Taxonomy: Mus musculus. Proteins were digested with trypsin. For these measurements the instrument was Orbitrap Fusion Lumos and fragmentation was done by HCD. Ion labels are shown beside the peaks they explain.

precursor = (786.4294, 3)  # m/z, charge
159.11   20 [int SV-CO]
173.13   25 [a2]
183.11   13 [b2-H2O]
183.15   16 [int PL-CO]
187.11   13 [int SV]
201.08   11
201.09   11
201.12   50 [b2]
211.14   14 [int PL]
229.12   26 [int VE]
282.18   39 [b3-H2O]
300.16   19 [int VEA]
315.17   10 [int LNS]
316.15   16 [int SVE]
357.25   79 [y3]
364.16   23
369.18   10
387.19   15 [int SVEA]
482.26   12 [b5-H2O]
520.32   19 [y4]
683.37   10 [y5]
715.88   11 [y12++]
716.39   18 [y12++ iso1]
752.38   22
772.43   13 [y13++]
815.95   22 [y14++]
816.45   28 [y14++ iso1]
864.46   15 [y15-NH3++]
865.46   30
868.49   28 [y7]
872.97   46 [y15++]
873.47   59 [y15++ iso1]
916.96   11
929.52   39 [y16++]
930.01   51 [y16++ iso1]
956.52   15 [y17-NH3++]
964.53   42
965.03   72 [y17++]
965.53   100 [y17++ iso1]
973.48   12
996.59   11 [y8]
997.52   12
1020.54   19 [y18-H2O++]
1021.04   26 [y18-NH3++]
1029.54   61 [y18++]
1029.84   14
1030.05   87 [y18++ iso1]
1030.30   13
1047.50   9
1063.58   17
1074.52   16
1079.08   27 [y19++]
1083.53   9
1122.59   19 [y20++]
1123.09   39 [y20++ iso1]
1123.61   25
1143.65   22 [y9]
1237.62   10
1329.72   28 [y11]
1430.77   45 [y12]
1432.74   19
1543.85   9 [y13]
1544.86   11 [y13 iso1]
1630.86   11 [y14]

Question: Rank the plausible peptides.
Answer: LSVEALNSLTGEFKGKYYPLK, almost certain, 99%